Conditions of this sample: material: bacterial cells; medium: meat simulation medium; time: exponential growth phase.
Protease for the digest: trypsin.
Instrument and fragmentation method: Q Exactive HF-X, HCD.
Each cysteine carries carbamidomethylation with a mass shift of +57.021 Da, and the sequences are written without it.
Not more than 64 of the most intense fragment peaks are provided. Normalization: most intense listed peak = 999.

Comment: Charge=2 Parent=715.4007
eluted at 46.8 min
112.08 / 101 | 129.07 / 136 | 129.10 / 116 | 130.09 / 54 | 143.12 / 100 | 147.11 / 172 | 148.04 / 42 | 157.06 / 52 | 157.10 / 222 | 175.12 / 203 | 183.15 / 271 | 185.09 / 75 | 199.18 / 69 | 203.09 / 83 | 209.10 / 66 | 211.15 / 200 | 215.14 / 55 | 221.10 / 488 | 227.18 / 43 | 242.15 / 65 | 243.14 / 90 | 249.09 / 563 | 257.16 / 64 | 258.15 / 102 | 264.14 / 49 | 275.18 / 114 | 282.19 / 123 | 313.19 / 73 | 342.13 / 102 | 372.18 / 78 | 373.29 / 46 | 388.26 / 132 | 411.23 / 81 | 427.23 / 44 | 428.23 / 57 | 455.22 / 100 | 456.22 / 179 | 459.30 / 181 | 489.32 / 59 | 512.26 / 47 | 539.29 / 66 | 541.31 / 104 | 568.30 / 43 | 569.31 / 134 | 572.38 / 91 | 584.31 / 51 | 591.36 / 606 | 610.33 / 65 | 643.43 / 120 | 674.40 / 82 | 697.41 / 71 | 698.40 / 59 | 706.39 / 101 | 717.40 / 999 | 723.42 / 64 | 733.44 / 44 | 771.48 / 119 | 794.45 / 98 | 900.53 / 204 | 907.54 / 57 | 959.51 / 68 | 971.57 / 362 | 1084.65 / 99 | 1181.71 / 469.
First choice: M(+15.99)TPLAEQALALQK - very high
Molecular formula: C62H108N16O20S
Backbone bonds with an ion: 11 of 12
From protein: Valine--tRNA ligase (valS, A0A291C1F8)
Protein positions: 368-380
Stretches of unproven order: M1-T2
Labelled peaks: 147.11: y1+, 275.18: y2+, 388.26: y3+, 459.30: y4+, 572.38: y5+, 643.43: y6+, 771.48: y7+, 900.53: y8+, 971.57: y9+, 1084.65: y10+, 1181.71: y11+, 591.36: y11++, 249.09: b2+, 129.10: y1-H2O+, 130.09: y1-NH3+, 257.16: y2-H2O+, 258.15: y2-NH3+, 185.09: b2-CH4SO+, 512.26: b5-H2O+, 221.10: a2+, 706.39: precursor-H2O++, 183.15: int(PL-CO), 211.15: int(PL), 242.15: int(LQ), 282.19: int(PLA), 313.19: int(QAL), 411.23: int(PLAE), 539.29: int(PLAEQ), 610.33: int(PLAEQA)